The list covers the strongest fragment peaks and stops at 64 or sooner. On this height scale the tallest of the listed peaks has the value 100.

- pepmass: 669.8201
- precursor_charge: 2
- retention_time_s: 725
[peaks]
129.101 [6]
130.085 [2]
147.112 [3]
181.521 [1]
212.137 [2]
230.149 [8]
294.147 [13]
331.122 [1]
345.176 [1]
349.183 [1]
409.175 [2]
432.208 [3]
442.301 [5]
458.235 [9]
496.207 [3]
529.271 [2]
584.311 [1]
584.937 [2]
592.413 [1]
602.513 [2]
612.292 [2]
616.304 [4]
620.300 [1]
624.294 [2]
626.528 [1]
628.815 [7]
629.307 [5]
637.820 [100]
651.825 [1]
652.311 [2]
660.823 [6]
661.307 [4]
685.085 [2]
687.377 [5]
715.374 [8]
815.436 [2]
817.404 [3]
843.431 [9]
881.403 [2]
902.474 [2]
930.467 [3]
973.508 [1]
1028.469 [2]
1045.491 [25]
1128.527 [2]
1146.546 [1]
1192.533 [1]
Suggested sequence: RVSDASVQSDM(ox)K (confidence 0.99)
Molecular formula: C52H91N17O22S
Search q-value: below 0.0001
Fragment ions: 147.11 y1 | 294.15 y2 | 409.18 y3 | 496.21 y4 | 881.40 y8 | 458.24 b4 | 529.27 b5 | 616.30 b6 | 715.37 b7 | 843.43 b8 | 930.47 b9 | 1045.49 b10 | 1192.53 b11 | 129.10 y1-H2O | 130.09 y1-NH3 | 230.15 y2-CH4SO | 345.18 y3-CH4SO | 432.21 y4-CH4SO | 817.40 y8-CH4SO | 349.18 b7-H2O(2+) | 1028.47 b10-NH3 | 1128.53 b11-CH4SO | 687.38 a7 | 815.44 a8 | 902.47 a9 | 637.82 prec-CH4SO(2+) | 661.31 prec-NH3(2+) | 331.12 internal QSD

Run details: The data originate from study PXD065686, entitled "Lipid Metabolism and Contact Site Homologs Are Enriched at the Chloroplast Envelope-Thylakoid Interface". The sample analysed here came from Lathyrus oleraceus. Recorded for this sample: material: chloroplast membrane fraction; extract: sucrose gradient membrane fraction, in-gel tryptic digest. Digestion was done with trypsin. Spectra were acquired on Orbitrap Eclipse.